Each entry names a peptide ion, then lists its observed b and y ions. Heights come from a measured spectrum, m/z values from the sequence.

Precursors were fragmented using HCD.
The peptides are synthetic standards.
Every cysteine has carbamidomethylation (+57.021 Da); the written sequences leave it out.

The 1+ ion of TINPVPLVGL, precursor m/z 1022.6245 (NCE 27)
215.139 (4) <b2+>, 288.192 (9) <y3+>, 329.182 (17) <b3+>, 426.235 (11) <b4+>, 498.329 (100) <y5+>, 525.303 (17) <b5+>, 622.356 (2) <b6+>, 694.450 (15) <y7+>, 735.440 (6) <b7+>, 808.493 (6) <y8+>
834.508 (12) <b8+>, 891.530 (2) <b9+>

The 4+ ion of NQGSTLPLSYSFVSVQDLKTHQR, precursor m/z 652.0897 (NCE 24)
175.119 (2) <y1+>, 243.109 (20) <b2+>, 300.130 (3) <b3+>, 303.178 (2) <y2+>, 387.162 (2) <b4+>, 391.735 (3) <y6++>, 437.577 (2) <y11+++>, 440.236 (2) <y3+>, 486.600 (3) <y12+++>, 488.210 (4) <b5+>
513.278 (4) <y8++>, 515.611 (4) <y13+++>, 541.284 (5) <y4+>, 562.812 (10) <y9++>, 569.965 (11) <y14+++>, 598.976 (5) <y15+++>, 601.294 (42) <b6+>, 606.328 (53) <y10++>, 655.862 (70) <y11++>, 669.022 (67) <y17+++>
698.347 (7) <b7+>, 706.716 (5) <y18+++>, 729.397 (67) <y12++>, 772.913 (100) <y13++>, 782.463 (2) <y6+>, 788.417 (2) <y21+++>, 811.431 (9) <b8+>, 854.444 (42) <y14++>, 897.490 (2) <y7+>, 897.960 (65) <y15++>
898.463 (78) <b9+>, 954.502 (13) <y16++>, 1003.029 (34) <y17++>, 1025.549 (3) <y8+>, 1059.571 (1) <y18++>, 1061.526 (2) <b10+>, 1124.617 (1) <y9+>, 1148.558 (2) <b11+>, 1211.649 (2) <y10+>

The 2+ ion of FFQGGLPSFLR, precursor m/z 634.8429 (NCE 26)
175.119 (3) <y1+>, 288.203 (2) <y2+>, 295.144 (24) <b2+>, 310.182 (12) <y5++>, 423.203 (13) <b3+>, 435.271 (2) <y3+>, 480.224 (4) <b4+>, 487.775 (18) <y9++>, 522.303 (4) <y4+>, 537.246 (2) <b5+>
561.309 (7) <y10++>, 619.356 (90) <y5+>, 650.330 (6) <b6+>, 732.440 (8) <y6+>, 789.462 (22) <y7+>, 846.483 (100) <y8+>, 974.542 (54) <y9+>, 1121.610 (2) <y10+>

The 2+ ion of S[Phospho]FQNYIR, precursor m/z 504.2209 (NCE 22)
175.119 (18) <y1+>, 288.203 (16) <y2+>, 315.074 (6) <b2+>, 347.188 (22) <y5++>, 420.722 (9) <y6++>, 443.133 (4) <b3+>, 451.266 (20) <y3+>, 565.309 (100) <y4+>, 693.368 (60) <y5+>, 720.239 (4) <b5+>
840.436 (13) <y6+>

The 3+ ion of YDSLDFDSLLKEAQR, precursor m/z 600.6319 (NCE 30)
175.119 (3) <y1+>, 279.098 (28) <b2+>, 366.130 (7) <b3+>, 374.215 (7) <y3+>, 472.780 (9) <y8++>, 503.257 (9) <y4+>, 530.293 (3) <y9++>, 603.828 (22) <y10++>, 631.352 (12) <y5+>, 661.341 (60) <y11++>
717.883 (24) <y12++>, 744.436 (8) <y6+>, 761.399 (100) <y13++>, 818.912 (45) <y14++>, 857.520 (2) <y7+>, 944.552 (11) <y8+>, 1059.579 (7) <y9+>, 1206.648 (2) <y10+>

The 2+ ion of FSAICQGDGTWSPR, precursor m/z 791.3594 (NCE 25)
175.119 (2) <y1+>, 235.108 (6) <b2+>, 272.172 (31) <y2+>, 306.145 (42) <b3+>, 359.204 (34) <y3+>, 419.229 (18) <b4+>, 545.283 (14) <y4+>, 579.260 (8) <b5+>, 582.249 (27) <y10++>, 638.791 (18) <y11++>
646.331 (5) <y5+>, 674.309 (11) <y12++>, 703.352 (23) <y6+>, 707.318 (8) <b6+>, 717.825 (5) <y13++>, 764.340 (2) <b7+>, 818.379 (13) <y7+>, 875.401 (56) <y8+>, 879.367 (6) <b8+>, 1003.459 (44) <y9+>
1037.436 (3) <b10+>, 1163.490 (100) <y10+>, 1223.515 (4) <b11+>, 1276.574 (16) <y11+>, 1310.547 (4) <b12+>, 1347.611 (7) <y12+>, 1434.643 (1) <y13+>

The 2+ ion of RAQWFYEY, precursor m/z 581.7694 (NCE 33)
182.081 (76) <y1+>, 228.146 (2) <b2+>, 271.645 (3) <b4++>, 311.124 (5) <y2+>, 345.180 (3) <b5++>, 356.204 (16) <b3+>, 474.187 (3) <y3+>, 542.283 (35) <b4+>, 689.352 (100) <b5+>, 852.415 (71) <b6+>
981.458 (62) <b7+>

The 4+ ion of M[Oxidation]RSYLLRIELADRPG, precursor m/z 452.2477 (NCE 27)
173.092 (11) <y2+>, 196.092 (1) <b3++>, 258.132 (6) <y5++>, 277.623 (1) <b4++>, 312.841 (3) <b7+++>, 329.193 (13) <y3+>, 334.165 (2) <b5++>, 391.176 (6) <b3+>, 393.550 (1) <b9+++>, 431.245 (3) <b10+++>
444.220 (55) <y4+>, 468.758 (8) <b7++>, 513.788 (15) <y9++>, 515.257 (58) <y5+>, 525.300 (8) <b8++>, 545.300 (2) <b13+++>, 553.649 (3) <y14+++>, 554.239 (42) <b4+>, 570.330 (91) <y10++>, 589.821 (100) <b9++>
626.872 (36) <y11++>, 628.341 (8) <y6+>, 646.363 (44) <b10++>, 667.323 (5) <b5+>, 757.384 (2) <y7+>

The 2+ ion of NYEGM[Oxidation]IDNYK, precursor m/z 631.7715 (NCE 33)
147.113 (21) <y1+>, 278.114 (75) <b2+>, 310.176 (24) <y2+>, 400.186 (2) <y6++>, 407.156 (37) <b3+>, 424.219 (48) <y3+>, 428.697 (1) <y7++>, 464.178 (4) <b4+>, 539.246 (57) <y4+>, 574.750 (7) <y9++>
611.213 (2) <b5+>, 652.330 (41) <y5+>, 799.365 (15) <y6+>, 856.387 (100) <y7+>, 985.430 (81) <y8+>, 1148.493 (4) <y9+>

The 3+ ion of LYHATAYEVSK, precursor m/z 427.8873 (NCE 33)
147.113 (100) <y1+>, 234.145 (60) <y2+>, 277.155 (5) <b2+>, 333.213 (31) <y3+>, 414.214 (18) <b3+>, 462.256 (32) <y4+>, 485.251 (12) <b4+>, 584.785 (5) <y10++>, 586.298 (11) <b5+>, 625.319 (12) <y5+>
657.336 (15) <b6+>, 696.356 (5) <y6+>, 868.441 (15) <y8+>

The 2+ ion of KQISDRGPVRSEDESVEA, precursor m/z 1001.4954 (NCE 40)
219.098 (3) <y2+>, 257.161 (11) <b2+>, 370.245 (12) <b3+>, 457.277 (3) <b4+>, 569.328 (10) <b10++>, 572.304 (14) <b5+>, 612.844 (3) <b11++>, 677.365 (17) <b12++>, 715.847 (43) <y13++>, 728.405 (9) <b6+>
734.879 (100) <b13++>, 773.361 (4) <y14++>, 799.400 (13) <b14++>, 816.877 (3) <y15++>, 842.916 (7) <b15++>, 892.450 (7) <b16++>, 956.972 (21) <b17++>, 981.548 (5) <b9+>, 1217.564 (3) <y11+>, 1274.586 (8) <y12+>

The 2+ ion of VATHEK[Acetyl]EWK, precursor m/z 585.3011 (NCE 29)
147.113 (26) <y1+>, 171.113 (26) <b2+>, 272.160 (6) <b3+>, 333.192 (50) <y2+>, 409.219 (8) <b4+>, 419.209 (2) <b7++>, 449.725 (60) <y6++>, 462.235 (5) <y3+>, 500.248 (100) <y7++>, 512.248 (3) <b8++>
535.767 (63) <y8++>, 538.262 (13) <b5+>, 632.340 (18) <y4+>, 708.367 (12) <b6+>, 761.383 (36) <y5+>, 837.410 (41) <b7+>, 898.442 (29) <y6+>, 999.489 (33) <y7+>, 1023.489 (10) <b8+>, 1070.526 (11) <y8+>